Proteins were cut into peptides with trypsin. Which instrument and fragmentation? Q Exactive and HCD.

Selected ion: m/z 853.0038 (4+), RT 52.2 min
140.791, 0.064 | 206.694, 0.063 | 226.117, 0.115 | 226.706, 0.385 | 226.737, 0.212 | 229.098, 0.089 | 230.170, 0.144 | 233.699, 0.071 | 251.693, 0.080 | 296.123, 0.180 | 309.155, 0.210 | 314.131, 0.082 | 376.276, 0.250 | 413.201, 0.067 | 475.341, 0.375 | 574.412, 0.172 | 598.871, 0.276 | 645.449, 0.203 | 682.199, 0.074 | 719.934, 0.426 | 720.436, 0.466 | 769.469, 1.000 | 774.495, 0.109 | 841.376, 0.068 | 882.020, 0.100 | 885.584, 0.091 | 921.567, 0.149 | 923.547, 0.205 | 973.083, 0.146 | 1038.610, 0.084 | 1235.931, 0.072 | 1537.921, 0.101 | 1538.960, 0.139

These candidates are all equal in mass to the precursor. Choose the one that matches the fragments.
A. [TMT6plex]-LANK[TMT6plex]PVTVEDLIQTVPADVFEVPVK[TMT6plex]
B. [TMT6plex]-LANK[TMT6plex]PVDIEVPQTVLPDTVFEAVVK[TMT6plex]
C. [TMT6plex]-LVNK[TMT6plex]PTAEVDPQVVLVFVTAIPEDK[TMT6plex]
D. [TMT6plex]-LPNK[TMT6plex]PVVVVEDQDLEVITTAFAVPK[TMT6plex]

B, sequence [TMT6plex]-LANK[TMT6plex]PVDIEVPQTVLPDTVFEAVVK[TMT6plex]. Tally of matched b and y ions: 3 for A, 13 for B, 1 for C and 1 for D.

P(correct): 99%
Marked peaks: 226.117: PQ internal; 230.170: tag ion; 296.123: PDT-H2O internal; 314.131: PDT internal; 376.276: y1; 413.201: PDTV internal; 475.341: y2; 574.412: y3; 598.871: b7(2+); 645.449: y4; 719.934: b9(2+); 720.436: b9(2+) iso1; 769.469: b10(2+); 774.495: y5; 882.020: b12(2+); 885.584: b4; 921.567: y6; 923.547: b13-H2O(2+); 973.083: b14-H2O(2+); 1038.610: b15(2+); 1537.921: b10